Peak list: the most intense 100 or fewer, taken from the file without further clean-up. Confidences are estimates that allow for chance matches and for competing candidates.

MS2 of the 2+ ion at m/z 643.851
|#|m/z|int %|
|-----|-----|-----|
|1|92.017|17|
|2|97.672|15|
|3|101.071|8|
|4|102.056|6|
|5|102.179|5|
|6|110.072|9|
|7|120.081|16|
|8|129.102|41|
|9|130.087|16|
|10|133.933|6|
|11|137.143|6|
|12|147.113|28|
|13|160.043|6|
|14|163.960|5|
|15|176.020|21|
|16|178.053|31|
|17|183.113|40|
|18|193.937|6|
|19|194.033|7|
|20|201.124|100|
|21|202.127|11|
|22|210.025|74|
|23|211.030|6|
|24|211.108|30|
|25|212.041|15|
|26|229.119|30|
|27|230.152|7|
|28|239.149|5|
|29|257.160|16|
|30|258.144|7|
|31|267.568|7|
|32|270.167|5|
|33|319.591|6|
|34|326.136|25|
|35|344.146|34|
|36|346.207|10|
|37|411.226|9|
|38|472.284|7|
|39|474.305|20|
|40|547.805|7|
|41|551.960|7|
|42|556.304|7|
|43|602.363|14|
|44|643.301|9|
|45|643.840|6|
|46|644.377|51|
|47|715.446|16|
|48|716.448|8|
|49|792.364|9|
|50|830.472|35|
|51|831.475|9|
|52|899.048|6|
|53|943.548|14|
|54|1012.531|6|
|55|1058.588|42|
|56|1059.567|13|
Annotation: 101.07 imm. Q; 102.06 a1; 129.10 y1-18; 130.09 y1-17; 147.11 y1; 201.12 a2; 202.13 a2 13C; 211.11 b2-18; 229.12 b2; 257.16 y2-18; 258.14 y2-17; 326.14 b3-18; 344.15 b3; 346.21 y3; 472.28 y8^2; 474.31 y4; 602.36 y5; 715.45 y6; 716.45 y6 13C; 830.47 y7; 831.48 y7 13C; 943.55 y8; 1012.53 b9; 1058.59 y9
Possible identities:
1. EVDLDLQKAQK	0.99
Elemental formula: C55H95N15O20; Calculated monoisotopic mass: 1285.6878 Da; Matched intensity: 55%; Cleavages seen: 9 of 10; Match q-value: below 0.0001; Protein match: pyruvate dehydrogenase (acetyl-transferring) (LtaPh_1813400, A0A640KF87); Protein positions: 336-346

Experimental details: Organisms in this study: Leishmania tarentolae and Trypanosoma cruzi cruzi. enzyme=trypsin. MS used: Q Exactive.